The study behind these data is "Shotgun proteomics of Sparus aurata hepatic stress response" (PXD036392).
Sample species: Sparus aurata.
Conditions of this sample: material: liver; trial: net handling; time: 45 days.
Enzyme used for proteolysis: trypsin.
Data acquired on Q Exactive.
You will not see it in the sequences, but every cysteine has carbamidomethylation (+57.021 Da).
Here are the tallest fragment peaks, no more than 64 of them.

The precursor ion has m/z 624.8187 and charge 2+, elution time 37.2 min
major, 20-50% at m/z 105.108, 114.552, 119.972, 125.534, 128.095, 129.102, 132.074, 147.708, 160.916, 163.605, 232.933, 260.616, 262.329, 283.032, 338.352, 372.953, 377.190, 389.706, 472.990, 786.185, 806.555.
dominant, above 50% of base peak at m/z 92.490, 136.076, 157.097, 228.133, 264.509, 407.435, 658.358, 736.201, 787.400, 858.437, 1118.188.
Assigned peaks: a2 (129.102); imm Y (136.076); b2 (157.097); b3 (228.133); y6 (658.358); y7 (787.400); y8 (858.437)
Peptide: GVAYAEGQNLAR
Assignment confidence: good
Modifications: none
Formula: C53H85N17O18
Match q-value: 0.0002
Protein: Cytosol aminopeptidase (LAP3, A0A671YJU8)
Position in protein: 188-199
Species: Sparus aurata
Measured neutral mass: 1247.623 Da
Order taken from the database: G1-V2, G7-R12